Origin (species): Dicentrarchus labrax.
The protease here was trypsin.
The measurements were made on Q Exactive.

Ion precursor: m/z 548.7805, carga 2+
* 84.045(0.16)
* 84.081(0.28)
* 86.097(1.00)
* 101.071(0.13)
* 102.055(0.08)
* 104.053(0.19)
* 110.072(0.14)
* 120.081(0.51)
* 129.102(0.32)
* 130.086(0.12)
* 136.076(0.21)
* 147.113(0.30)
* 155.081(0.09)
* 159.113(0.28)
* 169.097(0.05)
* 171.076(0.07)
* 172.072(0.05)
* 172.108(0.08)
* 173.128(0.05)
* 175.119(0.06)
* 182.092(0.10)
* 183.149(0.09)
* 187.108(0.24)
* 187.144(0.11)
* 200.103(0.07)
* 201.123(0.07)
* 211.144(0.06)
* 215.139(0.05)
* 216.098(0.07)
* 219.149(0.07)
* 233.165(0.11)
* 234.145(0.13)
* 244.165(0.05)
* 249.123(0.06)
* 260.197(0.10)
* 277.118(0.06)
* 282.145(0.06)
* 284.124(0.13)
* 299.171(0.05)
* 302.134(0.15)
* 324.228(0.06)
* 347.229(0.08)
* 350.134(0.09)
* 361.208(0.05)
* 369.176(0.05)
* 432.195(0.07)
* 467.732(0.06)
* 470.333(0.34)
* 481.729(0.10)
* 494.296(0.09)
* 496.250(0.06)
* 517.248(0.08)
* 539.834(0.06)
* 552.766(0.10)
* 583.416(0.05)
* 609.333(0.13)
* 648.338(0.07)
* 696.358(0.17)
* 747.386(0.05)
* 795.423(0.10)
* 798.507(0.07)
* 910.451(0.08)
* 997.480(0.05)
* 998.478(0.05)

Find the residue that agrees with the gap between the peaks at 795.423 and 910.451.
Here the gap is 115.028, a match for aspartate (D) with its residue mass of 115.027.

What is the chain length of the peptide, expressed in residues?
Peptide length = 10 residues.

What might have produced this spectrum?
{"VSDVSDFLSK": 0.99}

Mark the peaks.
147.113 is y1, 234.145 is y2, 347.229 is y3, 494.296 is y4, 696.358 is y6, 795.423 is y7, 910.451 is y8, 997.480 is y9, 187.108 is b2, 302.134 is b3, 129.102 is y1-H2O, 130.086 is y1-NH3, 169.097 is b2-H2O, 284.124 is b3-H2O, 159.113 is a2, 173.128 is internal LS-CO, 201.123 is internal LS, 350.134 is internal SDF, 84.081 is imm K-NH3, 86.097 is imm L/I, 120.081 is imm F, 998.478 is y9 iso1
Another precursor seems to contribute: QAVSQIPLLK (2+), giving 200.103 is b2, 260.197 is y2, 299.171 is b3, 470.333 is y4, 583.416 is y5, 798.507 is y7